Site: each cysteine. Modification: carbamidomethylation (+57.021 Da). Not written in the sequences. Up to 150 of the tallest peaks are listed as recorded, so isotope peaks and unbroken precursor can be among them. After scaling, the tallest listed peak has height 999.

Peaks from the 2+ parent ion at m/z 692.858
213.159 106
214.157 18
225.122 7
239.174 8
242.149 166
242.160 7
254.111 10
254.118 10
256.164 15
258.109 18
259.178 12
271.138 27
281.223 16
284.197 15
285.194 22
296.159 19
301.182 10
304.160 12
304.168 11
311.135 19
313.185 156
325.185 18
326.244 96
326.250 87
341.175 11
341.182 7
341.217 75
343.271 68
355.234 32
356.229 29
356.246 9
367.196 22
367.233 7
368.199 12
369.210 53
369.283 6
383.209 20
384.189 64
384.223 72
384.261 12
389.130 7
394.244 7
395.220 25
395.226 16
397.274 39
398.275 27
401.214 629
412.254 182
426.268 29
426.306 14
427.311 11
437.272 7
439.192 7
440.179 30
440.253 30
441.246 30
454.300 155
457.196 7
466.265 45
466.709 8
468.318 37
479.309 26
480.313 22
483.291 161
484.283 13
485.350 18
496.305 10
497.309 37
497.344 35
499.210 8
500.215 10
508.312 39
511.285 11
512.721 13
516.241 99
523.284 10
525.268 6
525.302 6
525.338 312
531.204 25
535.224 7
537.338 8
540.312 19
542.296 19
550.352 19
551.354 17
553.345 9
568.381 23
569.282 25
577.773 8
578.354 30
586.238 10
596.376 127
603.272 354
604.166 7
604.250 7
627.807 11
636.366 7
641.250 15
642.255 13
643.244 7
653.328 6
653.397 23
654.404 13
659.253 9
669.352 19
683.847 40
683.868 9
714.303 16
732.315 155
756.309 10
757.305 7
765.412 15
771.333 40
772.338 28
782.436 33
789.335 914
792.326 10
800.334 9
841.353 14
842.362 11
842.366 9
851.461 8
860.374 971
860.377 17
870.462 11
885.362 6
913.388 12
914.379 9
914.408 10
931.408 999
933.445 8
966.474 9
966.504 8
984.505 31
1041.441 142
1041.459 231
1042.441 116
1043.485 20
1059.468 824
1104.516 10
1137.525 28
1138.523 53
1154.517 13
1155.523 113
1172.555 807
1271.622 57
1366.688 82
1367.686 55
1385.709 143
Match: IVIQAAGESDPER (confident, 99%)
Modified residues: none; Molecular formula: C58H97N17O22; Calculated monoisotopic mass: 1383.6994 Da; Explained intensity: 76%; Backbone bonds with an ion: 11 of 12; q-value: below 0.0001; Source protein: Protein translocase subunit SecD (secD, A0A0H3C9Q4); Organism: Caulobacter vibrioides
Identified fragments: 304.160 y(2), 401.214 y(3), 516.241 y(4), 603.272 y(5), 732.315 y(6), 789.335 y(7), 860.374 y(8), 931.408 y(9), 1059.468 y(10), 1172.555 y(11), 1271.622 y(12), 213.159 b(2), 326.244 b(3), 454.300 b(4), 525.338 b(5), 596.376 b(6), 653.397 b(7), 782.436 b(8), 984.505 b(10), 384.189 y(3)-NH3, 499.210 y(4)-NH3, 714.303 y(6)-H2O, 771.333 y(7)-H2O, 914.379 y(9)-NH3, 1041.459 y(10)-H2O, 1155.523 y(11)-NH3, 577.773 y(11)-H2O²⁺, 437.272 b(4)-NH3, 508.312 b(5)-NH3, 636.366 b(7)-NH3, 765.412 b(8)-NH3, 851.461 b(9)-H2O, 426.306 a(4), 497.344 a(5), 568.381 a(6), 683.847 p-H2O²⁺, 242.149 int. IQ, 258.109 int. AGE, 271.138 int. QAA, 313.185 int. IQA, 341.217 int. VIQ, 384.223 int. IQAA, 389.130 int. GESD, 654.404 b(7)+i, 772.338 y(7)-H2O+i
Probably co-isolated: LAVQAGASPIQSNK (2+, m/z 692.38): 284.197 b(3), 412.254 b(4), 483.291 b(5), 540.312 b(6)

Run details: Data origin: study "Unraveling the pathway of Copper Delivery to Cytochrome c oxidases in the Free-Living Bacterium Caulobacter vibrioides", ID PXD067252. Sample: Caulobacter vibrioides NA1000. Conditions of this sample: strain: NA1000; material: whole cells. enzyme=trypsin. The instrument used was timsTOF Pro.